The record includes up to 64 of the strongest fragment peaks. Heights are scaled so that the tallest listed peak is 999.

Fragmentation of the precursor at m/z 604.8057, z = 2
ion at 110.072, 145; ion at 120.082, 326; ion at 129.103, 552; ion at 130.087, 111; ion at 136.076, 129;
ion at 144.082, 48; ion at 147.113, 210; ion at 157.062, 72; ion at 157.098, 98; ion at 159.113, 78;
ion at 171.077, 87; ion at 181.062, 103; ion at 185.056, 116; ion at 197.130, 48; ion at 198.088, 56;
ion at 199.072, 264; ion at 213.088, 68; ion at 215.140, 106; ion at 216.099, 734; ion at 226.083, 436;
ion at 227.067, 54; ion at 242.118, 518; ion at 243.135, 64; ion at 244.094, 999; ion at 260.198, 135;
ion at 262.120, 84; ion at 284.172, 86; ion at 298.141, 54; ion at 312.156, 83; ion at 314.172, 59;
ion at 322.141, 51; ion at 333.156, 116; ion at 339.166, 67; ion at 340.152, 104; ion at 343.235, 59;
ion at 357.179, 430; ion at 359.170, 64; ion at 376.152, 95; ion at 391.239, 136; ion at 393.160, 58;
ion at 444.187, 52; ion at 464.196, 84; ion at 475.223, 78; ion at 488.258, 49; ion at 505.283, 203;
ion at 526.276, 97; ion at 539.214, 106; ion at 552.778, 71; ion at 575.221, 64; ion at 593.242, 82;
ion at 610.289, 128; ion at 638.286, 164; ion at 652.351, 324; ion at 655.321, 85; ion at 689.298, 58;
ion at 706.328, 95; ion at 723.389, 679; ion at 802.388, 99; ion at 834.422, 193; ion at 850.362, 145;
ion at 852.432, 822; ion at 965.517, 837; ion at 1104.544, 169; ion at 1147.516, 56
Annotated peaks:
imm F 120.082
y1-H2O+ 129.103
y1-NH3+ 130.087
y1+ 147.113
int. EL-CO 215.140
a2+ 216.099
b2-H2O+ 226.083
b2-NH3+ 227.067
int. EL 243.135
b2+ 244.094
y2+ 260.198
int. FN 262.120
int. LEA 314.172
int. AFN 333.156
b3-H2O+ 339.166
b3-NH3+ 340.152
b3+ 357.179
y3+ 391.239
int. FNM 393.160
int. AFNM 464.196
y4-NH3+ 488.258
y4+ 505.283
y5+ 652.351
y6+ 723.389
y7-H2O+ 834.422
y7+ 852.432
y8+ 965.517
Assignment: NELEAFNMLK
Confidence in the match: 99%
Intensity explained: 67%; Bonds covered: 8 of 9; Source protein: Probable methyltransferase-like protein 25 (METTL25, Q8N6Q8); Position in protein: 542-551; Neutral mass: 1207.597 Da; Residues whose order the peaks leave open: N1-E2

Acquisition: The sample was obtained from Homo sapiens. Fragmentation was done with HCD.